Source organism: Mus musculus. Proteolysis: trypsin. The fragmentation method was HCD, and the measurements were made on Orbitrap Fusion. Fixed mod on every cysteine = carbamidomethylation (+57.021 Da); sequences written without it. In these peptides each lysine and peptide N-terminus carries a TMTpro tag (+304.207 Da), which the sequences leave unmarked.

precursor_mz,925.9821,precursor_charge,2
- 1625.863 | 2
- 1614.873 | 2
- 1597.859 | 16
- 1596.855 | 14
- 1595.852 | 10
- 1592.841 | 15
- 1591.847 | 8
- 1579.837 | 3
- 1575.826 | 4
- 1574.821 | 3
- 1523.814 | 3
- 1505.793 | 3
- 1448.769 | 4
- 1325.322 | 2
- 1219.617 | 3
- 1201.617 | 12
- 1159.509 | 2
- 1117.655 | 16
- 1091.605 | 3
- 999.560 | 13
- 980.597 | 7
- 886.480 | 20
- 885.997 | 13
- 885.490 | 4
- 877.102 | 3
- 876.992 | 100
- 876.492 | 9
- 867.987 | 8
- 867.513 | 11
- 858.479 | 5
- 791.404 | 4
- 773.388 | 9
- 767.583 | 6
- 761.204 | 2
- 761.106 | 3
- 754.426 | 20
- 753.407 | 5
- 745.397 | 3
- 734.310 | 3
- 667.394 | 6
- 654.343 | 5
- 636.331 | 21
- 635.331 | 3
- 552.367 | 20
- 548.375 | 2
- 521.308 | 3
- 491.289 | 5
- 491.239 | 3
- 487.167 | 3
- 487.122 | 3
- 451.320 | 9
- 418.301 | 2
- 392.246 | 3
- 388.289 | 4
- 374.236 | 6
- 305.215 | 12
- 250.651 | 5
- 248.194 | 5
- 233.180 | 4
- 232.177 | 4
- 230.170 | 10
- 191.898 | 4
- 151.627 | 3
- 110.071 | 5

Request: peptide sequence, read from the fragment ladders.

A neutral mass of 1849.950 Da follows from the precursor at m/z 925.9821 with charge 2+.

y ladder from the C-terminus, baseline water + proton = 19.018:
y1 451.320: +432.302 = K(+304.21)
y2 552.367: +101.047 = T
y3 667.394: +115.027 = D
y4 754.426: +87.032 = S
y5 867.513: +113.087 = L/I
y6 980.597: +113.084 = L/I
y7 1117.655: +137.058 = H
Beyond the last y ion, up to the whole peptide (MH+): 733.30 = an unassigned stretch

Putting the steps together: [733.30 Da]HLLSDTK. This is not a full sequence. L = Leu or Ile.

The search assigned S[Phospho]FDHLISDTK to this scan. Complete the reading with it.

733.30 = [TMTpro]-S[Phospho]FD (calculated 733.301)
Calculated mass 1849.947 Da; observed 1849.950 Da.

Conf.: secure
Matched peaks:
| m/z | ion |
|---|---|
| 110.071 | Imm-H |
| 305.215 | cleaved tag |
| 451.320 | y1 |
| 521.308 | b2-H3PO4 |
| 552.367 | y2 |
| 636.331 | b3-H3PO4 |
| 667.394 | y3 |
| 734.310 | b3 |
| 754.426 | y4 |
| 773.388 | b4-H3PO4 |
| 867.513 | y5 |
| 876.992 | parent-H3PO4++ |
| 886.480 | b5-H3PO4 |
| 980.597 | y6 |
| 999.560 | b6-H3PO4 |
| 1117.655 | y7 |
| 1201.617 | b8-H3PO4 |